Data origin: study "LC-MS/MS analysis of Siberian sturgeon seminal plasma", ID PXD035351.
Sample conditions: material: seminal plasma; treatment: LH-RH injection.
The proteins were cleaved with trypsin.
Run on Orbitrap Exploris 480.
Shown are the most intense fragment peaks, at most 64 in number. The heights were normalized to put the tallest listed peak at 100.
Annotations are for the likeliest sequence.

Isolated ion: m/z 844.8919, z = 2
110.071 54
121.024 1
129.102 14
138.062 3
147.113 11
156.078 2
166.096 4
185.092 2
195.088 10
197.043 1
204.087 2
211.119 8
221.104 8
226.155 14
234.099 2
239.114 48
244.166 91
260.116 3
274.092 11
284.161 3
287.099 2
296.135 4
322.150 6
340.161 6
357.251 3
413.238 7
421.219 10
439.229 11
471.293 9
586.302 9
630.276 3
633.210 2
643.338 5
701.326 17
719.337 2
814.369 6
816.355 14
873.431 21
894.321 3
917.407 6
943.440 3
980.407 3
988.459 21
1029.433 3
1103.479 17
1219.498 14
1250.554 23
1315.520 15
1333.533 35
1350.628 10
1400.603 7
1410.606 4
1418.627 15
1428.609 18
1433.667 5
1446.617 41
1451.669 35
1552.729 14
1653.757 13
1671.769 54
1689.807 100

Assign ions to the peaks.
110.07 [Imm-H] | 129.10 [y1-H2O] | 147.11 [y1] | 211.12 [a2] | 221.10 [b2-H2O] | 226.16 [y2-H2O] | 239.11 [b2] | 244.17 [y2] | 287.10 [int GDN] | 322.15 [b3-H2O] | 340.16 [b3] | 357.25 [y3] | 421.22 [b4-H2O] | 439.23 [b4] | 471.29 [y4] | 586.30 [b5] | 643.34 [y6] | 701.33 [b6] | 816.36 [b7] | 873.43 [y8] | 917.41 [b8] | 988.46 [y9] | 1250.55 [y11] | 1315.52 [b12-NH3]

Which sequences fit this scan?
HTTVFDN[+0.9840]TEGDNIPK (prob. 99%)

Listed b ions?
b2, b3, b4, b5, b6, b7 and b8.

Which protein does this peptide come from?
Transferrin-like domain-containing protein (EOD39_6957, A0A444U8B4, Acipenser ruthenus), residues 551 to 565; it is shared, with other genes numbering 1.

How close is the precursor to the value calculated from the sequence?
The m/z calculates to 844.8917, so the error is +0.2 ppm.